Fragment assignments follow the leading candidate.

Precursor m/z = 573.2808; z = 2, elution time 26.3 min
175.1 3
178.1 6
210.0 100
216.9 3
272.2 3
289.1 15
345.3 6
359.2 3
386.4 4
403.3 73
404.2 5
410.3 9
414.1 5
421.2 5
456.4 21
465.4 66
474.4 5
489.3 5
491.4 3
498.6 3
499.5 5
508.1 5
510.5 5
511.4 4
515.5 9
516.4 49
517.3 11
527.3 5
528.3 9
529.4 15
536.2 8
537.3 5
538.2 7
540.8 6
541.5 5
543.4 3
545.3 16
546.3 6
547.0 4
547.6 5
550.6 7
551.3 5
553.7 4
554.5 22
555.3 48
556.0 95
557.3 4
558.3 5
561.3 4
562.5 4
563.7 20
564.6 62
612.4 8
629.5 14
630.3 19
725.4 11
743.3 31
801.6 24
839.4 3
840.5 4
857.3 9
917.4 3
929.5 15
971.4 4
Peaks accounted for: 403.3 y3+ | 465.4 y7++ | 564.6 precursor-H2O++ | 516.4 y4+ | 743.3 b6+ | 801.6 y6+ | 456.4 y7-H2O++ | 630.3 b5+ | 929.5 y7+ | 289.1 y2+ | 629.5 y5+ | 725.4 b6-H2O+ | 857.3 b7+ | 345.3 b3+ | 404.2 y3+ iso1 | 840.5 b7-NH3+ | 971.4 b8+ | 175.1 y1+ | 272.2 y2-NH3+ | 839.4 b7-H2O+
Ranked matches:
1) SEQD[Carbamidomethyl]LLNNR | strong
Calculated mass: 1144.5473 Da; Bond coverage: 7 of 8; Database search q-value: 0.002; Species: Homo sapiens; Order taken from the database: S1-E2

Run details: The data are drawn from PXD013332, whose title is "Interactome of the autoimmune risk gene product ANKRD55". The analysed material came from Homo sapiens. Cleavage enzyme: trypsin. Tandem mass spectra were obtained by CID. Fragment masses are of low resolution, good to about 0.5 m/z.